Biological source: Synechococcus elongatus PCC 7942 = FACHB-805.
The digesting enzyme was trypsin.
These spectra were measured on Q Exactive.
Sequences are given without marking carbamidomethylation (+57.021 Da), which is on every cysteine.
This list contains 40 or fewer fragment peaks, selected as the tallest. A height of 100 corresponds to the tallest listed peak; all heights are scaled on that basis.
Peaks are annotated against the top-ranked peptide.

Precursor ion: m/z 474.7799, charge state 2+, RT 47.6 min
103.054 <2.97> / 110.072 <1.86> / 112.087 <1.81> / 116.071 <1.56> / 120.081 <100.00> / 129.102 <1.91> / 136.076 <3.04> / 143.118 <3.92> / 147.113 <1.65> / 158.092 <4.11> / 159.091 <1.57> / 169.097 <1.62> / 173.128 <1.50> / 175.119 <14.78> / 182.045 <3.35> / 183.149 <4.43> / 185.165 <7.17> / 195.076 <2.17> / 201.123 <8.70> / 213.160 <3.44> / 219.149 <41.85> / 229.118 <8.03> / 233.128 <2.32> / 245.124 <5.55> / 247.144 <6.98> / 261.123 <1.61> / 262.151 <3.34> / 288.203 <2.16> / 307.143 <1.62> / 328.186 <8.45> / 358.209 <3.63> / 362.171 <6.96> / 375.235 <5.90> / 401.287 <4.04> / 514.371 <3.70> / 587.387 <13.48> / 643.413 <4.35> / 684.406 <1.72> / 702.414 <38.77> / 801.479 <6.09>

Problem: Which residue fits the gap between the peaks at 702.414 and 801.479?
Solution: A gap of 99.065 fits valine (V), residue mass 99.068.

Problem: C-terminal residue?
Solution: Arginine, i.e. R.

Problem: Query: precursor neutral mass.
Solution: Multiplying (m/z − 1.00728) by 2 gives a neutral mass of 947.545 Da.

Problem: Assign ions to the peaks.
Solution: {"175.119": "y1 +R", "262.151": "y2 +S", "375.235": "y3 +I", "587.387": "y5 +IV", "702.414": "y6 +D", "801.479": "y7 +V", "247.144": "b2 +FV", "362.171": "b3 +D", "158.092": "y1-NH3", "245.124": "y2-NH3", "358.209": "y3-NH3", "684.406": "y6-H2O", "219.149": "a2", "173.128": "int(IS-CO)", "185.165": "int(IV-CO)", "201.123": "int(IS)", "213.160": "int(IV)", "229.118": "int(DI)", "328.186": "int(VDI)", "112.087": "immonium R-NH3", "120.081": "immonium F"}

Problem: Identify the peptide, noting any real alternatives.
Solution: FVDIVISR
Assignment confidence: very high, 99%